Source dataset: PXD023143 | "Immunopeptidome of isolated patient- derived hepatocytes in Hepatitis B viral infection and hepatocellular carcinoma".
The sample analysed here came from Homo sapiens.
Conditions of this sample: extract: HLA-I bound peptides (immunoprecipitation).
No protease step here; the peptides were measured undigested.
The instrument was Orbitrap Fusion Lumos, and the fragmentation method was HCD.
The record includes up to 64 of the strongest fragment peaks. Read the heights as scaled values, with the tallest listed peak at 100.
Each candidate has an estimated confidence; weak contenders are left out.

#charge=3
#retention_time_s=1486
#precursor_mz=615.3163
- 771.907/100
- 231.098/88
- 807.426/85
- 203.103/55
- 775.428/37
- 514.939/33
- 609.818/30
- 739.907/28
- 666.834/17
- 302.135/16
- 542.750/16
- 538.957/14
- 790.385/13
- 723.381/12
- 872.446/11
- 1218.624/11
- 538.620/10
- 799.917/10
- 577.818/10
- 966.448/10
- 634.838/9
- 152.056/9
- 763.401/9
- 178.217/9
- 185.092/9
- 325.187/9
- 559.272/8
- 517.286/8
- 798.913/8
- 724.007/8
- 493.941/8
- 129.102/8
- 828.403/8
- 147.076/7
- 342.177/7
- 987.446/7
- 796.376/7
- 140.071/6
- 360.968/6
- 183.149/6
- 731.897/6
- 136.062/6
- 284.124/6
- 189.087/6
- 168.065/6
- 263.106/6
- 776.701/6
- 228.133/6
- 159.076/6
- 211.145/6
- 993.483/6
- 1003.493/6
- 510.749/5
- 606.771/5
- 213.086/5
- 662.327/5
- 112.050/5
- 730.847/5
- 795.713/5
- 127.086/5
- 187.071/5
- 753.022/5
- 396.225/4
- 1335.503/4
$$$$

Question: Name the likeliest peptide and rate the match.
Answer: TEAPLNPKANREKM(+15.99)TQ [99%]

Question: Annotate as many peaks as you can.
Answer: y1 147.076 | y8 993.483 | y10 1218.624 | y10++ 609.818 | y11++ 666.834 | y13++ 771.907 | y13+++ 514.939 | y14++ 807.426 | y14+++ 538.620 | b2 231.098 | b3 302.135 | b14++ 798.913 | y6-H2O 790.385 | y10-CH4SO++ 577.818 | y11-CH4SO++ 634.838 | y13-CH4SO++ 739.907 | y13-NH3++ 763.401 | y14-CH4SO++ 775.428 | b2-H2O 213.086 | b3-H2O 284.124 | a2 203.103 | internal PL-CO 183.149 | internal PL 211.145 | internal LN 228.133 | internal PLN 325.187 | internal APLN 396.225 | y14+++ isotope 538.957